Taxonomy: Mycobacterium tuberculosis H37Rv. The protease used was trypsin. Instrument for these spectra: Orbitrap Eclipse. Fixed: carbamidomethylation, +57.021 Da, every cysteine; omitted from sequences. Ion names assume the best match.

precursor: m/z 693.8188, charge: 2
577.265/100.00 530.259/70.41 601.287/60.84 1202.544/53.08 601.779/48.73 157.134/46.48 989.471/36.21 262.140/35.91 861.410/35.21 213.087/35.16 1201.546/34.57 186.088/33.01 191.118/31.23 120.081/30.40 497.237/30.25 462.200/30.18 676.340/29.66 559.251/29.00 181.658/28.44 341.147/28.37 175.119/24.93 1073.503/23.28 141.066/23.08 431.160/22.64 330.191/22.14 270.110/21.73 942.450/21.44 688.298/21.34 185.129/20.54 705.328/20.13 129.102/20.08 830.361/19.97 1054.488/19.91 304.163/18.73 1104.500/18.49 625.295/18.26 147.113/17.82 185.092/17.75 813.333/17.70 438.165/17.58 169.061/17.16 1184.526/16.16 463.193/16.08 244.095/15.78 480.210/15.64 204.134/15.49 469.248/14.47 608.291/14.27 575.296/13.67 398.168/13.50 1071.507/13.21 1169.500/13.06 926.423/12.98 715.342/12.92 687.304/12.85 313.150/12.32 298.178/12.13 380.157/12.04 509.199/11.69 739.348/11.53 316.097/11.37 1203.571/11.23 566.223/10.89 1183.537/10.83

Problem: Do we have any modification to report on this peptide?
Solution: Yes. On the peptide: dioxidation on W11.

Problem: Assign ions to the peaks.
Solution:
y1-H2O 129.102
y1 147.113
b2-NH3 169.061
b2 186.088
int(DGA) 244.095
y2 262.140
int(PDG) 270.110
int(PDGA) 341.147
b4-H2O 380.157
b4 398.168
int(PW(+31.99)D) 431.160
b5-NH3 438.165
y3-H2O 462.200
y3 480.210
int(PDGAGV) 497.237
b6-NH3 509.199
y4-H2O 559.251
b7-NH3 566.223
y4 577.265
y5-NH3 688.298
y5 705.328
y7 861.410
y9 989.471
y10 1104.500
y11-H2O 1183.537
y11-NH3 1184.526
y11 1201.546

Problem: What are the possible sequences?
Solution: ANPDGAGVQPW(+31.99)DK, probability 90%